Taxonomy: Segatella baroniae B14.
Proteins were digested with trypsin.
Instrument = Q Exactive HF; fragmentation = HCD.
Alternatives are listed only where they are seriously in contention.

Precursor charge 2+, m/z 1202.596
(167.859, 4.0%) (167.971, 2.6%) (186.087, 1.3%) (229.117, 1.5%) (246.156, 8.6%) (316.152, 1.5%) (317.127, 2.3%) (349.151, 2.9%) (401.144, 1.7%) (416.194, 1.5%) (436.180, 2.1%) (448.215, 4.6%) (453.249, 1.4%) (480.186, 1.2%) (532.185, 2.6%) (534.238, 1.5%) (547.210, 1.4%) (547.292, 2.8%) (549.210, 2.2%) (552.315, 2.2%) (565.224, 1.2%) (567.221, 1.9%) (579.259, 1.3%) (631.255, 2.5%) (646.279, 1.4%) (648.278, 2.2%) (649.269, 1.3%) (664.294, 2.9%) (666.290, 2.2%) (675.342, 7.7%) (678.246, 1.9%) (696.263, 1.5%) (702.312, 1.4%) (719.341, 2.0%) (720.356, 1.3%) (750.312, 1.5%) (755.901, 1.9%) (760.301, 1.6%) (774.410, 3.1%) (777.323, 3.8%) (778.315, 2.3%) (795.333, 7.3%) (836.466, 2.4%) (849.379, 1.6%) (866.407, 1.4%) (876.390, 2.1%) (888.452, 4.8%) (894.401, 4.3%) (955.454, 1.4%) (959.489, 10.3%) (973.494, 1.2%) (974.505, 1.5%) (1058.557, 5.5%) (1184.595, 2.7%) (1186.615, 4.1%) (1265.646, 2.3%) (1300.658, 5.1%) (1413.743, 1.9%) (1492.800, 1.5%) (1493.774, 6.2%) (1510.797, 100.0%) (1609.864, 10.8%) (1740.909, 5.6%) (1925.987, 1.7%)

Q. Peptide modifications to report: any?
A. No modifications to list.

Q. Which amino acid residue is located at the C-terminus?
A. It is arginine (R).

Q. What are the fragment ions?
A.
int(GQ)	186.09
b2	229.12
y2	246.16
b3	316.15
int(GQM)	317.13
int(YGQ)	349.15
int(GQMV)	416.19
int(SYGQ)	436.18
y4	448.22
int(PLNQV)	552.32
b6-H2O	646.28
b6	664.29
y6	675.34
y14²⁺	755.90
y7	774.41
b7-H2O	777.32
b7	795.33
a8	866.41
b8-H2O	876.39
y8	888.45
b8	894.40
y9	959.49
y10	1058.56
y11	1186.62
y12	1300.66
y13	1413.74
y14-NH3	1493.77
y14	1510.80
y15	1609.86
y16	1740.91
y18	1925.99

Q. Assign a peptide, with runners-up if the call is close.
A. VESYGQMVPLNQVANVQVSDAR (confidence 0.99)

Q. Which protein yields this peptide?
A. Ribosome-recycling factor (frr, D8DZX2), residues 44 to 65.

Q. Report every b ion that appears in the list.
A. b2, b3, b6, b7 and b8.

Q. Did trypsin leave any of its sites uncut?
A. None were missed.

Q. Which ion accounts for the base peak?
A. The ion y14 gives the peak at m/z 1510.797; it corresponds to the last 14 residues (PLNQVANVQVSDAR), charge 1+.